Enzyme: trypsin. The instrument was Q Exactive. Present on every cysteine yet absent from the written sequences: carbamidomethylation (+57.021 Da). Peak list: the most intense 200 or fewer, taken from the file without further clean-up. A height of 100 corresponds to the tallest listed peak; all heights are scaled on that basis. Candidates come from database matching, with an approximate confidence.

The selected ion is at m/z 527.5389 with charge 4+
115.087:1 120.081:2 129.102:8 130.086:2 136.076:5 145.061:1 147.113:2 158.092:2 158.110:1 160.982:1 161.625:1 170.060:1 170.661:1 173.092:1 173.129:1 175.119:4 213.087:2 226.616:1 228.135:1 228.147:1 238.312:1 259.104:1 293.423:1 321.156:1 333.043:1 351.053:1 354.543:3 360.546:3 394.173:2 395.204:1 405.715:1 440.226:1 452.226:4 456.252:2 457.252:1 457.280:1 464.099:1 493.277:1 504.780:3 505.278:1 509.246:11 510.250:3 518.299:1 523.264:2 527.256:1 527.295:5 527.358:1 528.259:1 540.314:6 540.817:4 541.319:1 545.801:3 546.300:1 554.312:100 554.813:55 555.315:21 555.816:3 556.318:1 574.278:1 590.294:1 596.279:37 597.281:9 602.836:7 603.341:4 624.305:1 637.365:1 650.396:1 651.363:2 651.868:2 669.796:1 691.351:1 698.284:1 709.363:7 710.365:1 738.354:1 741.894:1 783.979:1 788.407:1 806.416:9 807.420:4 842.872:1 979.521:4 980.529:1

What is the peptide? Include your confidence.
KEEAPSLRPVPPPISGGGYR - 99%

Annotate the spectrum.
b10 2+ = 554.312; b10 2+ isotope = 554.813; y6 = 596.279; b10 2+ 2nd isotope = 555.315; y5 = 509.246; y6 isotope = 597.281; y8 = 806.416; y7 = 709.363; b11 2+ = 602.836; Y immonium = 136.076; b11 2+ isotope = 603.341; y8 isotope = 807.420; y4 = 452.226; y1 = 175.119; b10 2+ 3rd isotope = 555.816; b10-NH3 2+ = 545.801; y5 isotope = 510.250; b9 2+ = 504.780; b8 2+ = 456.252; b12 2+ = 651.363; y1-NH3 = 158.092; b12 2+ isotope = 651.868; b9 2+ isotope = 505.278; int SG = 145.061; y7 isotope = 710.365; y3 = 395.204; int PSLRPV = 650.396; int SGGG = 259.104; y7-H2O = 691.351; y4 2+ = 226.616; b6-H2O = 624.305; b10-NH3 2+ isotope = 546.300; y8-H2O = 788.407; y2-NH3 = 321.156